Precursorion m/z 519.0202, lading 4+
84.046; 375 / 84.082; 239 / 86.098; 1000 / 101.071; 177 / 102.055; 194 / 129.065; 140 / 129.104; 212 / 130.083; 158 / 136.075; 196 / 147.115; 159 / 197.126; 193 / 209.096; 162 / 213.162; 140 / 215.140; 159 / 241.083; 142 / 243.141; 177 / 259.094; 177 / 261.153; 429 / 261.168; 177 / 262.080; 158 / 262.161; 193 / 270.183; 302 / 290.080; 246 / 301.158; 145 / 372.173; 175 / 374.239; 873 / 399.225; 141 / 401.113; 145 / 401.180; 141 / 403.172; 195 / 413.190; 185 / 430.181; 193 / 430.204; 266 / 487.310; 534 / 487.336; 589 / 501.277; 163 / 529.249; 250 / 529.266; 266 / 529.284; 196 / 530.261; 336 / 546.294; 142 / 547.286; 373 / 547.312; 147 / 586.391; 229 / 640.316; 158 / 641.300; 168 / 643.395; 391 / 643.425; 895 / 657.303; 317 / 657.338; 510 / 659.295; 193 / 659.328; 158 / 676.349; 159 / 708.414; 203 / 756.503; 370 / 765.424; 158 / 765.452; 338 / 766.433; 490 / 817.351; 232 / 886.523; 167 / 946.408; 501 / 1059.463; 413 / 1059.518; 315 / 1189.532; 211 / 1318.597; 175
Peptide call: KGDEVQC[Carbamidomethyl]EIEELGVIINK - very strong
Error: +2.8 ppm
Bond coverage: 14 of 17
Measured neutral mass: 2072.052 Da
Peak labels: 147.115 y1 | 261.153 y2 | 374.239 y3 | 487.336 y4 | 586.391 y5 | 643.425 y6 | 756.503 y7 | 301.158 b3 | 430.204 b4 | 529.266 b5 | 657.338 b6 | 817.351 b7 | 946.408 b8 | 1059.463 b9 | 659.295 b11++ | 129.104 y1-H2O | 270.183 internal LGV | 399.225 internal ELGV | 84.046 immonium E-H2O | 84.082 immonium K-NH3 | 86.098 immonium L/I | 101.071 immonium Q | 102.055 immonium E

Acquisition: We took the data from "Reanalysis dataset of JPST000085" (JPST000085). The sample is from Homo sapiens. Conditions of this sample: strain: 585A1 induced pluripotent stem cell line; material: cells. The peptides come from proteins digested with trypsin. Acquisition instrument: TripleTOF 5600.